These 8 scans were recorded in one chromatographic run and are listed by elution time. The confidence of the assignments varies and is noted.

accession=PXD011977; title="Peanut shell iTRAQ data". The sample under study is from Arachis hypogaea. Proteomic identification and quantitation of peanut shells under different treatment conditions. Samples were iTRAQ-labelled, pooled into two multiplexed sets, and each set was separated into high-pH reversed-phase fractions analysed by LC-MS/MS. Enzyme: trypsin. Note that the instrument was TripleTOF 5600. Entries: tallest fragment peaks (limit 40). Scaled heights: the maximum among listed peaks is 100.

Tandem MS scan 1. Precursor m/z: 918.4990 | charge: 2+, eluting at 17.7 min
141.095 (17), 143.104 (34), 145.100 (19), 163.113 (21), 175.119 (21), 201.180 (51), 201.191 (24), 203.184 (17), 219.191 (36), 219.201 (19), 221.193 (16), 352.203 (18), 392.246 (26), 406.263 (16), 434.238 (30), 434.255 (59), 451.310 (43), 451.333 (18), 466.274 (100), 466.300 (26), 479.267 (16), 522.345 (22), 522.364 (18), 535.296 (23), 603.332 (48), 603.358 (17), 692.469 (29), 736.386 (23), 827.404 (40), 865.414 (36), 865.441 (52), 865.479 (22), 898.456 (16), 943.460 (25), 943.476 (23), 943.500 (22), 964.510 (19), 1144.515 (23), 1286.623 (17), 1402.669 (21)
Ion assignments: y1 +K[iTRAQ8plex] 451.310; y2 +A 522.364; y4 +GL 692.469; b1 +[iTRAQ8plex]-E 434.255; b2 +T 535.296; b4 +YE 827.404; b5 +A 898.456; b7 +MD 1144.515; a1 406.263
Sequences that fit:
- [iTRAQ8plex]-ETYEAMDGLAK[iTRAQ8plex]: 0.99
Monoisotopic mass: 1834.9596 Da; Precursor mass error: +13.0 ppm; Intensity explained: 24%; Bond coverage: 7 of 10; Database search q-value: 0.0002; Taxon: Arachis hypogaea; Observed mass: 1834.983 Da
Another precursor seems to contribute: [iTRAQ8plex]-SSWAEVVSGDQDQDPQDHPPPR (3+, m/z 917.78): y1 175.119; y4 466.274; y5 603.332; b5 865.441; y8 943.476; b6 964.510

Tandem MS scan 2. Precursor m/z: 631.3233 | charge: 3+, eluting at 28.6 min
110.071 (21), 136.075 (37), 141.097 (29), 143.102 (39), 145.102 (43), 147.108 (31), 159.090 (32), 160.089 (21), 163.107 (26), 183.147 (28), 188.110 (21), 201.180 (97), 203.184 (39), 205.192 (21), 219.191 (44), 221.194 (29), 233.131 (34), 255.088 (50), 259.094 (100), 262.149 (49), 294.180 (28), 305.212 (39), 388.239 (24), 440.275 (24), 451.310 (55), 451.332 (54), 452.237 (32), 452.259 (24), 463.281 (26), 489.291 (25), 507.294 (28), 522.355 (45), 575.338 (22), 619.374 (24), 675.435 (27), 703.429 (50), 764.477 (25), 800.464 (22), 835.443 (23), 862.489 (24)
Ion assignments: y2 +SR 262.149; b5 862.489; whole tag 305.212
Sequences that fit:
- [iTRAQ8plex]-TLEVDAVIGADGANSR: 0.60
- another sequence or form: 0.40
Observed mass: 1890.948 Da

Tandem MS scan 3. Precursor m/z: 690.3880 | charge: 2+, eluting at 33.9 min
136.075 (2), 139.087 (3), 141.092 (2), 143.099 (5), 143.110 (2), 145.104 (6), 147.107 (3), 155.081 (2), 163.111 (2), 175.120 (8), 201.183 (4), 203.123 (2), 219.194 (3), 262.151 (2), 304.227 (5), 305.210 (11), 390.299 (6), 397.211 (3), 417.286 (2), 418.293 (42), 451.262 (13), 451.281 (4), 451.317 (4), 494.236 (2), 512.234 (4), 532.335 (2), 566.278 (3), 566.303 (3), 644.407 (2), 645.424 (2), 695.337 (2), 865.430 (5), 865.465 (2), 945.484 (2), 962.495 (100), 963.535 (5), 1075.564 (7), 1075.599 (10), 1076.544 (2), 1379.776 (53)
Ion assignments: y1 +R 175.120; y3 +YI 451.262; y4 +D 566.303; y5 +E 695.337; y7 +GI 865.430; y8 +P 962.495; b1 +[iTRAQ8plex]-I 418.293; y8-NH3 945.484; a1 390.299; parent 1379.776; internal PG 155.081; internal PGIE 397.211; internal PGIED 512.234; imm. Y 136.075
Sequences that fit:
- [iTRAQ8plex]-IPGIEDYIR: 0.98
Monoisotopic mass: 1378.7763 Da; Precursor mass error: -10.8 ppm; Intensity explained: 71%; Bond coverage: 6 of 8; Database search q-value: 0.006; Taxon: Arachis hypogaea; Observed mass: 1378.761 Da

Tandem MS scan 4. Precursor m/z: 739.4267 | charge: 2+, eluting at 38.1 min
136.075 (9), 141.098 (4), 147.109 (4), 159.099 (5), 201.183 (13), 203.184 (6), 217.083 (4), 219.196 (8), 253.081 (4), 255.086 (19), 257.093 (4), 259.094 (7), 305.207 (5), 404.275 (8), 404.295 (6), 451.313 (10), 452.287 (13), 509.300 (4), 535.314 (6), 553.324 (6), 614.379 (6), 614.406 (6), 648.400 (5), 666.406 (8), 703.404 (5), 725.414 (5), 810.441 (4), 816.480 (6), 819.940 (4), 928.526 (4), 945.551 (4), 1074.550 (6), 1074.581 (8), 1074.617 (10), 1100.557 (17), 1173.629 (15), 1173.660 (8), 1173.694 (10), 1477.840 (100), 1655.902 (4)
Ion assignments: y6 703.404; y7 +L 816.480; y8 +E 945.551; y9 +E 1074.581; b1 +[iTRAQ8plex]-V 404.275; y8-NH3 928.526; parent 1477.840
Sequences that fit:
- [iTRAQ8plex]-VEELLSLQSR: 0.90
Monoisotopic mass: 1476.8455 Da; Precursor mass error: -4.5 ppm; Intensity explained: 35%; Bond coverage: 4 of 9; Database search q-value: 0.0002; Observed mass: 1476.839 Da

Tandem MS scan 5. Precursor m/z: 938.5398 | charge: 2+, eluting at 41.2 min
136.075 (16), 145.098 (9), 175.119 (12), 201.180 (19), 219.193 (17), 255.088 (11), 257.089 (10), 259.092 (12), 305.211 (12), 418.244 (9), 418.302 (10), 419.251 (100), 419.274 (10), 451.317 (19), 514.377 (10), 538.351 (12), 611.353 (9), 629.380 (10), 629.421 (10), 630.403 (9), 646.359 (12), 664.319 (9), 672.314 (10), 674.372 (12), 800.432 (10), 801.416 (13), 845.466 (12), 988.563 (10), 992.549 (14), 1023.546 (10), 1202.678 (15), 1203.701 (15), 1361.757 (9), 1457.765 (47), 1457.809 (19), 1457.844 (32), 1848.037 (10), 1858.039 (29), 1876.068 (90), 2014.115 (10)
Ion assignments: y1 +R 175.119; y4 +ILL 514.377; y7 +TDD 845.466; y8 +F 992.549; y10 +PL 1202.678; y13 +PGT 1457.809; b1 +[iTRAQ8plex]-N 419.251; b4 +PGT 674.372; b11-H2O 1457.765; whole tag 305.211
Sequences that fit:
- [iTRAQ8plex]-NPGTPLFTDDILLR: 0.90
Monoisotopic mass: 1875.0409 Da; Precursor mass error: +12.9 ppm; Intensity explained: 35%; Bond coverage: 6 of 13; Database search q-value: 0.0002; Taxon: Arachis hypogaea; Observed mass: 1875.065 Da

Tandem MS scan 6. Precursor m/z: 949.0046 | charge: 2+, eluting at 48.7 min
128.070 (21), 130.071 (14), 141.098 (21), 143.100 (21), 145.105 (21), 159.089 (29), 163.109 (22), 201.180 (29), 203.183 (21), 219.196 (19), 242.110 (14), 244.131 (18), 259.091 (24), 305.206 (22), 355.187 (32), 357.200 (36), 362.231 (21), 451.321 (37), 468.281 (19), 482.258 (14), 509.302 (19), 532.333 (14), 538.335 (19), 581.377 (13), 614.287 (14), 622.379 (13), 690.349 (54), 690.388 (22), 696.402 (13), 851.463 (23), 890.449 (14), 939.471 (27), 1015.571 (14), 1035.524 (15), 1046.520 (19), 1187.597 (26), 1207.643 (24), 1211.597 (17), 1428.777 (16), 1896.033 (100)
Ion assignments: y5 690.349; y8 +LQD 1046.520; b1 +[iTRAQ8plex]-G 362.231; b2 +F 509.302; b3 +L 622.379; b5 +ND 851.463; b8 +LQD 1207.643; imm. W 159.089
Sequences that fit:
- [iTRAQ8plex]-GFLNDLQDWELSR: 0.90
Monoisotopic mass: 1895.9684 Da; Precursor mass error: +13.8 ppm; Intensity explained: 22%; Bond coverage: 5 of 12; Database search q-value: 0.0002; Taxon: Arachis hypogaea; Observed mass: 1895.995 Da

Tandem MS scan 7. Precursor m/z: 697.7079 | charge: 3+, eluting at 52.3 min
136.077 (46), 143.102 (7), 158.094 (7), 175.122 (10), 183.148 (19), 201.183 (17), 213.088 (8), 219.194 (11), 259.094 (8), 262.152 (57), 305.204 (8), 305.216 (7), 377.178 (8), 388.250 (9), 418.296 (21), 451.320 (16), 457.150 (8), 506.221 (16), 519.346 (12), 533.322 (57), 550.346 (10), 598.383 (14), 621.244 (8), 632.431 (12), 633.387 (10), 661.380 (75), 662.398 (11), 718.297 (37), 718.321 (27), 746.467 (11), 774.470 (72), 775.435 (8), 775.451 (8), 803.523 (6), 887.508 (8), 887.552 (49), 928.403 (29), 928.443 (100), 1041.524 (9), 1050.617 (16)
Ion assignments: y1 +R 175.122; y2 +S 262.152; y3 +D 377.178; y4 +E 506.221; y5 +D 621.244; y6 +P 718.297; y8 +PL 928.443; y9 +I 1041.524; b1 +[iTRAQ8plex]-L 418.296; b2 +D 533.322; b3 +Q 661.380; b4 +L 774.470; b5 +I 887.552; b6 +Y 1050.617; y1-NH3 158.094; a3 633.387; internal PD 213.088; imm. Y 136.077; whole tag 305.216
Sequences that fit:
- [iTRAQ8plex]-LDQLIYIPLPDEDSR: 0.99
Monoisotopic mass: 2090.1202 Da; Precursor mass error: -8.8 ppm; Intensity explained: 70%; Bond coverage: 13 of 14; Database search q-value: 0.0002; Observed mass: 2090.102 Da

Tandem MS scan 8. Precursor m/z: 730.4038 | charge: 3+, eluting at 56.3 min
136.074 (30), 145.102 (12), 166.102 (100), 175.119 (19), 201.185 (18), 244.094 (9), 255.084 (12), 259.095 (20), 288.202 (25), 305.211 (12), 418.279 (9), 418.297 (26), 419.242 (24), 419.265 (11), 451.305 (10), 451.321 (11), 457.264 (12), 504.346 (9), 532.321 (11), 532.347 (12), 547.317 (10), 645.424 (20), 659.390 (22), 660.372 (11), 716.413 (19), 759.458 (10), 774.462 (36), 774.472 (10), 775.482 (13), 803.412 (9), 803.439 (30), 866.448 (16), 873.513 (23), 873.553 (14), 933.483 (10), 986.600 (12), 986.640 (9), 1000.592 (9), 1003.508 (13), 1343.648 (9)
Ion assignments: y1 +R 175.119; y7 659.390; y8 +G 716.413; y9 +S 803.439; y11 +AE 1003.508; b1 +[iTRAQ8plex]-L 418.297; b3 +IN 645.424; b4 +E 774.462; b6 +VL 986.600; whole tag 305.211
Sequences that fit:
- [iTRAQ8plex]-LINEVLAEAESGGSGIVAR: 0.99
Monoisotopic mass: 2188.2006 Da; Precursor mass error: -5.0 ppm; Intensity explained: 30%; Bond coverage: 9 of 18; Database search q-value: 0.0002; Observed mass: 2188.190 Da